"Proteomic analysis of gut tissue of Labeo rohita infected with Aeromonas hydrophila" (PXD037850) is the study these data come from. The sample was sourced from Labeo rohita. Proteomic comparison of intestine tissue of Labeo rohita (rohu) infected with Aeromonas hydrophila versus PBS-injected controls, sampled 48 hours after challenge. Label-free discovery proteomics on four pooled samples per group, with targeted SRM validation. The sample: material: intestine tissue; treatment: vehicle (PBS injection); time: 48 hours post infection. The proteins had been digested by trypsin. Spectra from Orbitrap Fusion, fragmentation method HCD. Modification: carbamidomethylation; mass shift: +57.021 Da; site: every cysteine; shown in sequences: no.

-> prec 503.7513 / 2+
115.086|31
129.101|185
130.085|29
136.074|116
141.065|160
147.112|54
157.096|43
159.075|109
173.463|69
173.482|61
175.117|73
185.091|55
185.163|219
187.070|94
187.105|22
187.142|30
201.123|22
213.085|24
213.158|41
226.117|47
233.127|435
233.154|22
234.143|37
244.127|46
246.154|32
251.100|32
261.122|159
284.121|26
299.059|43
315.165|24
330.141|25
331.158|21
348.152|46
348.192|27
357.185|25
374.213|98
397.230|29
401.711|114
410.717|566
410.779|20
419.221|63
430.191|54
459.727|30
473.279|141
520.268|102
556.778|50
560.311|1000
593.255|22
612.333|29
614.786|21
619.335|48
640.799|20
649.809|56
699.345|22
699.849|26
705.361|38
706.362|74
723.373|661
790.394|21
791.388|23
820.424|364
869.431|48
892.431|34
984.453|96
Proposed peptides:
1. ADPYSVQAR	99%
Modified residues: none
Elemental formula: C43H67N13O15
Calculated monoisotopic mass: 1005.4880 Da
Precursor error: +0.1 ppm
Matched intensity: 67%
Neutral mass: 1005.488 Da
What each peak is:
136.074  immonium Y
159.075  a2
175.117  y1
185.091  internal DP-CO
187.070  b2
187.105  internal SV
213.085  internal DP
233.127  internal PY-CO
246.154  y2
251.100  internal YS
261.122  internal PY
284.121  b3
315.165  internal SVQ
330.141  internal PYS-H2O
348.152  internal PYS
357.185  y3-NH3
374.213  y3
401.711  y7-H2O++
410.717  y7++
473.279  y4
560.311  y5
705.361  y6-H2O
723.373  y6
820.424  y7